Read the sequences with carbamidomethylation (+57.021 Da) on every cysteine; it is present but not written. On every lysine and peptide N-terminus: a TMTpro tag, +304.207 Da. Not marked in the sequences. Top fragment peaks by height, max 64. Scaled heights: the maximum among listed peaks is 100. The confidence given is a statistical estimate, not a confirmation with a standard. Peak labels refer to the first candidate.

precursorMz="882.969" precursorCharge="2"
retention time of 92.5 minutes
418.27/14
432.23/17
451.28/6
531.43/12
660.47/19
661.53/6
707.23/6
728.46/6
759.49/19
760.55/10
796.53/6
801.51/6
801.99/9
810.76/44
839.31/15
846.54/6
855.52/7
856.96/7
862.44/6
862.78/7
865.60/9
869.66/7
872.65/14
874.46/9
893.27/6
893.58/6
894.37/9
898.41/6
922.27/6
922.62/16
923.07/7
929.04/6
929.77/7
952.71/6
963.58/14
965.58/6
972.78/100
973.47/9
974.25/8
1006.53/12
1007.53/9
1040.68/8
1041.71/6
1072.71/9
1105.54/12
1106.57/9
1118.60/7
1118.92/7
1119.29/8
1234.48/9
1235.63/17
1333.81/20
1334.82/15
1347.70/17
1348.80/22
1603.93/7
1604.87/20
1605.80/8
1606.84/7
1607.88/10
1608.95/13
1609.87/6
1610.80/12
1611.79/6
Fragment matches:
1333.81 b9
660.47 b3
759.49 b4
432.23 y3
1347.70 y11
1334.82 b9 isotope
872.65 b5
418.27 b1
531.43 b2
1105.54 y9
1006.53 y8
760.55 b4 isotope
1007.53 y8 isotope
1234.48 y10
1106.57 y9 isotope
1040.68 b7-H2O
893.27 y7
707.23 y5
661.53 b3 isotope
Likeliest peptide: LLEVISVCDCPR (confidence 0.99)
Elemental formula: C69[13C]7H130N18[15N]2O23S2; Neutral mass: 1763.923 Da; Stretches of unproven order: S6-V7, C8-D9, C10-R12

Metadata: The sample is from Macaca mulatta. Conditions of this sample: run type: fraction series; material: seminal fluid; mixed conditions: pre-THC, moderate THC, heavy THC and post-discontinuation samples plus pooled reference. Digestion of the proteins employed trypsin. Instrument used: Orbitrap Fusion. Expect fragment mass errors of up to 0.5 m/z.